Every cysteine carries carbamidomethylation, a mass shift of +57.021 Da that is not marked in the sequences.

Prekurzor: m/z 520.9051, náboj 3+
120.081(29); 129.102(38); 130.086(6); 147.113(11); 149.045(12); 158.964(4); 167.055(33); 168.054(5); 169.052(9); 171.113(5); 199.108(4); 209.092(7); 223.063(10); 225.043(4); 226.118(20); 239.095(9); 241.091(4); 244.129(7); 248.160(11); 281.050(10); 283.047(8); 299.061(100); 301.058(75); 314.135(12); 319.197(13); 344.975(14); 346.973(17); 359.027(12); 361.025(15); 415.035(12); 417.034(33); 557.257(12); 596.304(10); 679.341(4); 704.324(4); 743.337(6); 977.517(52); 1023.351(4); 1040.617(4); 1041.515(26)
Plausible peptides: {"DKPTDFNM[Oxidation]SW[Trp->Kynurenin]ATK": 0.90}
PTMs: oxidation on M8 and oxidation to kynurenine on W10 | Chemical formula: C67H101N17O24S | Share of listed intensity explained: 25% | Bond coverage: 8 of 12 | Protein match: Putative streptogramin lyase (NVIE_003330, A0A060HCR5) | Location: 142-154 | Species: Nitrososphaera viennensis | Order not fixed by the main ion series: D1-K2, P3-D5, S9-W10
Matched peaks:
ion	m/z
imm(F)	120.081
y(1)-H2O	129.102
y(1)-NH3	130.086
y(1)	147.113
b(2)-H2O	226.118
b(2)	244.129
y(2)	248.160
y(3)	319.197
b(5)	557.257
y(5)	596.304
y(6)-CH4SO	679.341
b(6)	704.324
y(6)	743.337

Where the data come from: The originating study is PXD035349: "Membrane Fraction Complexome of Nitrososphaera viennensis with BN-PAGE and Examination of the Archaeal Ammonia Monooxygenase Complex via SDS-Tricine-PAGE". Sample origin: Nitrososphaera viennensis EN76. Conditions of this sample: strain: EN76; material: membrane fraction; medium: freshwater medium with ammonium chloride and pyruvate; setting: continuous bioreactor culture; extract: n-dodecyl-beta-D-maltoside solubilised membrane proteins, gel bands. Digested with trypsin. Tandem mass spectra were obtained on Q Exactive HF. Note that fragments of known charge are reported as if singly charged.